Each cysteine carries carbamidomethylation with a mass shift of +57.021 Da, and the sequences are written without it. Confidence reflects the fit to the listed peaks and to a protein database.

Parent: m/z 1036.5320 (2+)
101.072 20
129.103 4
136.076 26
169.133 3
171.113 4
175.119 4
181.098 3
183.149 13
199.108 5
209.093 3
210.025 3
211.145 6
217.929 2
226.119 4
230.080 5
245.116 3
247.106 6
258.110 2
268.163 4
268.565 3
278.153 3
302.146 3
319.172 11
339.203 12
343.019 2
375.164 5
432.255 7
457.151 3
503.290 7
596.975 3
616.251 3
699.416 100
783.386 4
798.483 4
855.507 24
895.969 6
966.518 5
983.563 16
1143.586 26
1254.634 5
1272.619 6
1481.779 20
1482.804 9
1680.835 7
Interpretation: YTQPTPIQCQGVPVALSGR
P(correct): 99%
Alternative assignments: n/a
Modifications: only the fixed ones | Formula: C90H146N26O28S | Calculated monoisotopic mass: 2071.0521 Da | Mass error: -1.3 ppm | Share of listed intensity explained: 83% | Bonds covered: 10 of 18 | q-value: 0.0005
Fragment matches:
175.119 y1+ +R
319.172 y3+ +SG
432.255 y4+ +L
503.290 y5+ +A
699.416 y7+ +PV
798.483 y8+ +V
855.507 y9+ +G
983.563 y10+ +Q
1143.586 y11+ +C
1481.779 y14+ +PIQ
302.146 y3-NH3+
966.518 y10-NH3+
1254.634 y12-NH3+
895.969 y17-NH3++
247.106 b2-H2O+
375.164 b3-H2O+
171.113 internal-VA
181.098 internal-PT-H2O
183.149 internal-PI-CO
199.108 internal-PT
211.145 internal-PI
226.119 internal-QP
268.163 internal-PVA
339.203 internal-PIQ
101.072 Imm-Q
136.076 Imm-Y

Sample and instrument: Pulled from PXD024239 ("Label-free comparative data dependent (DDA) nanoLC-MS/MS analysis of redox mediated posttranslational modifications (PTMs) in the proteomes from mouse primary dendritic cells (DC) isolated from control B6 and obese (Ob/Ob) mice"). Sample: Mus musculus. The proteins had been digested by trypsin. Which instrument? Q Exactive HF.